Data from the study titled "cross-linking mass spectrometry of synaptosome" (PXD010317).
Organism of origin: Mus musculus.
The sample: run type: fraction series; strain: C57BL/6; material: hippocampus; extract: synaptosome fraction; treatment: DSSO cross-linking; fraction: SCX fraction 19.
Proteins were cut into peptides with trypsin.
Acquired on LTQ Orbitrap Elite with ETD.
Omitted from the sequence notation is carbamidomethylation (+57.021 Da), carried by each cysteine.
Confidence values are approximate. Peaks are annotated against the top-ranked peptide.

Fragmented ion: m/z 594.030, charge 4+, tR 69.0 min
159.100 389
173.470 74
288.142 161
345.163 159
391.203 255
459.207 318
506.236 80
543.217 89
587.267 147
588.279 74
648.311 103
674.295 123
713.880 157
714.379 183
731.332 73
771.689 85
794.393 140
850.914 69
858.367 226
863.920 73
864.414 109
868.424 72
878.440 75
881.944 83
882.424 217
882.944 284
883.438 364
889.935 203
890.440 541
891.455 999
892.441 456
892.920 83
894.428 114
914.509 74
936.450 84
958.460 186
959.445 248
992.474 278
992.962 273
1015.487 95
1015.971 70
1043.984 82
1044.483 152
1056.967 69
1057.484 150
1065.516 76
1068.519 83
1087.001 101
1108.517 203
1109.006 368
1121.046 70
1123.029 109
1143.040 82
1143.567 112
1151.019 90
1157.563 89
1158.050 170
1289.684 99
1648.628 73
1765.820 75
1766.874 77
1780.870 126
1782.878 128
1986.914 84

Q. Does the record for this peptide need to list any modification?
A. No.

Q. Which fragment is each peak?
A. 159.100 z1, 288.142 z2, 345.163 z3, 459.207 z4, 587.267 z5, 674.295 z6, 543.217 z9^2, 863.920 z15^2, 992.474 z18^2, 1056.967 z19^2, 391.203 c3, 648.311 c6, 1289.684 c12, 713.880 c13^2, 850.914 c15^2, 894.428 c16^2, 958.460 c17^2, 1015.487 c18^2, 1043.984 c19^2, 1108.517 c20^2, 714.379 c13^2 M+1, 864.414 z15^2 M+1, 1044.483 c19^2 M+1

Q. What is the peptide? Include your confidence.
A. MIEEAGAIISTRHCNSQNGER
Certainty: firm

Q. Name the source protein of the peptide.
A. Cytosolic acyl coenzyme A thioester hydrolase (Acot7, Q91V12), residues 80 to 100.